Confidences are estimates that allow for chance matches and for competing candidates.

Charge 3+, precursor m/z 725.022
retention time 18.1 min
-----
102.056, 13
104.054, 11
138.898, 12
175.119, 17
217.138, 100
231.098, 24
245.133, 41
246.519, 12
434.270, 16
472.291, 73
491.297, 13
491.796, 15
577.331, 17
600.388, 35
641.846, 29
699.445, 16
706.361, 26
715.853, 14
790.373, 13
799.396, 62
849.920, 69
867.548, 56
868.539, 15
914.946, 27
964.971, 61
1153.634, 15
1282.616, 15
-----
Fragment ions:
a2 217.138
y4 472.291
y16^2 849.920
y15^2 799.396
y18^2 964.971
y8 867.548
b2 245.133
y5 600.388
y12^2 641.846
y13^2 706.361
internal TE 231.098
y11^2 577.331
y1 175.119
y6 699.445
y8^2 434.270
y11 1153.634
y9^2+i 491.796
y9^2 491.297
imm. E 102.056
imm. M 104.054
Ranking:
  MLTETGEEEGDNPAVKPVTR (99%)
Modified residues: none; Calculated mass: 2172.0369 Da; Matched intensity: 87%; Bonds covered: 12 of 19; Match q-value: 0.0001; From protein: DNA-directed RNA polymerase subunit omega (rpoZ, A0A1M6BQE5); Location: 29-48; Residues the ladder does not order: M1-L2, T3-E4, G6-E7, G10-D11, P13-A14, P17-T19

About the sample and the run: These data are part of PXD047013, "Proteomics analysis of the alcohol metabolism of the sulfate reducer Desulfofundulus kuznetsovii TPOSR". This one is from Desulfofundulus sp. TPOSR. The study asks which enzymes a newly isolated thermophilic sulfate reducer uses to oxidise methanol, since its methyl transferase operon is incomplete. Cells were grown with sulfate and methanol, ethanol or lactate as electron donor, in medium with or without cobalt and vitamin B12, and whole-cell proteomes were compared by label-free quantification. Recorded for this sample: strain: TPOSR (DSM 110707); genome: GCF_011393055.1; material: cells; treatment: lactate (20 mM) as electron donor; time: mid-exponential phase. Digestion of the proteins employed trypsin. The instrument was Orbitrap Exploris 480, and the fragmentation method was HCD.